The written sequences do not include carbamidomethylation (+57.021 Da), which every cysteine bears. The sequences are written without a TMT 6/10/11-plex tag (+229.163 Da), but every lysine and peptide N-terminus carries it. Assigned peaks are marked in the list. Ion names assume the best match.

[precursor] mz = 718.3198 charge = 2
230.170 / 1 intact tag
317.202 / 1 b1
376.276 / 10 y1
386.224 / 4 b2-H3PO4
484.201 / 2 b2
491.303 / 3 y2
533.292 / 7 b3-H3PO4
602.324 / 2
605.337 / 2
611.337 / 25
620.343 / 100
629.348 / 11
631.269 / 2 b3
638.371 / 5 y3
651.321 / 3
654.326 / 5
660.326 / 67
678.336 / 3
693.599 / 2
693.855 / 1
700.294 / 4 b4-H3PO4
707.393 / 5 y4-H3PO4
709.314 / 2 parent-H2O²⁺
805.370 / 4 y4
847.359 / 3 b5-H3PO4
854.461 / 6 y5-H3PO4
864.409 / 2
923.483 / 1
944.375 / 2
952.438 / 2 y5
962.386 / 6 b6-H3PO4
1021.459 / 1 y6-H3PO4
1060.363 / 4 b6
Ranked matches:
  SS[Phospho]FS[Phospho]FDK: 98%
PTMs: phosphorylation on S2 and phosphorylation on S4
Formula: C53[13C]8H94N10[15N]2O23P2
Precursor mass error: +0.8 ppm
Protein: Kelch domain-containing protein, putative (PF3D7_1468100, Q8IKF6)
Species: Plasmodium falciparum
Stretches of unproven order: none

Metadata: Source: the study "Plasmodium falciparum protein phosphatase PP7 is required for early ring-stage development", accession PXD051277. Sample origin: Plasmodium falciparum 3D7. Sample conditions: strain: 3D7 DiCre PP7-HA:loxP; material: schizonts (saponin-lysed parasite pellet); medium: RPMI 1640 with Albumax II in human erythrocytes; extract: SMOAC phosphopeptide enrichment, basic reversed-phase fractionation; tmt channels: vehicle (DMSO) vs rapamycin-induced PP7 disruption, 5 each; fraction: fraction 4. The proteins underwent trypsin digestion. The measurements used Orbitrap Eclipse as the mass spectrometer and CID for fragmentation.